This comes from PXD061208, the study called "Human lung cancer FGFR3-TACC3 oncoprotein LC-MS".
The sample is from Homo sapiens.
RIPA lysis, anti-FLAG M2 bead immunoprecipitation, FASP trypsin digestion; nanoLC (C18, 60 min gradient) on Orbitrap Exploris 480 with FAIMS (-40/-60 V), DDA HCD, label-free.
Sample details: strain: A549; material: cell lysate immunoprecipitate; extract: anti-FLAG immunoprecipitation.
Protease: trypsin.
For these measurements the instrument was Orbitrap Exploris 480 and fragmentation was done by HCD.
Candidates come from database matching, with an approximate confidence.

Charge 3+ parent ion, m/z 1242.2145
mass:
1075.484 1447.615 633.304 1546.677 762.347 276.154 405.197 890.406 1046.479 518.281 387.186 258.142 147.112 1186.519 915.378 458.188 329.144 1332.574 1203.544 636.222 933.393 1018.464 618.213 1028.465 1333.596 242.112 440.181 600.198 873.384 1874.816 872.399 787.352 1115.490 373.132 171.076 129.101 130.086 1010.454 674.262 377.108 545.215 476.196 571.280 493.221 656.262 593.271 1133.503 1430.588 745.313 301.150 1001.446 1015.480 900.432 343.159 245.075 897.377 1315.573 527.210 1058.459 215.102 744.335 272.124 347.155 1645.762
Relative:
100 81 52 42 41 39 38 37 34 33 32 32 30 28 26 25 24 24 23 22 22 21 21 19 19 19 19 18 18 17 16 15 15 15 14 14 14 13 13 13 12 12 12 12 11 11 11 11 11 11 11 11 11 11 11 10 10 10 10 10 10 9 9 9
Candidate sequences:
* STASEC[Carbamidomethyl]PSLLSTTAEDSLGGDVVDEQGQQEDLEEK (confident)
Monoisotopic mass: 3723.6429 Da
Mass error: -5.7 ppm
Share of listed intensity explained: 85%
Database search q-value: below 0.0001
Protein match: Interferon-related developmental regulator 2 (IFRD2, Q12894)
Precursor neutral mass: 3723.622 Da
Order not fixed by the main ion series: S1-S4, P7-L9, T12-L18, G19-D21
Annotation: 147.112 = y1 | 276.154 = y2 | 405.197 = y3 | 518.281 = y4 | 633.304 = y5 | 762.347 = y6 | 890.406 = y7 | 1018.464 = y8 | 1075.484 = y9 | 1203.544 = y10 | 1332.574 = y11 | 1447.615 = y12 | 1546.677 = y13 | 1645.762 = y14 | 1874.816 = y17 | 347.155 = b4 | 476.196 = b5 | 636.222 = b6 | 933.393 = b9 | 1046.479 = b10 | 1133.503 = b11 | 129.101 = y1-H2O | 130.086 = y1-NH3 | 258.142 = y2-H2O | 387.186 = y3-H2O | 744.335 = y6-H2O | 745.313 = y6-NH3 | 872.399 = y7-H2O | 873.384 = y7-NH3 | 1001.446 = y8-NH3 | 1058.459 = y9-NH3 | 1186.519 = y10-NH3 | 593.271 = y10-H2O++ | 1315.573 = y11-NH3 | 1430.588 = y12-NH3 | 171.076 = b2-H2O | 242.112 = b3-H2O | 329.144 = b4-H2O | 458.188 = b5-H2O | 618.213 = b6-H2O | 915.378 = b9-H2O | 1028.465 = b10-H2O | 1115.490 = b11-H2O | 215.102 = int DV | 245.075 = int ED | 272.124 = int GDV | 343.159 = int LGGD | 373.132 = int DEQ | 377.108 = int SEC[Carbamidomethyl]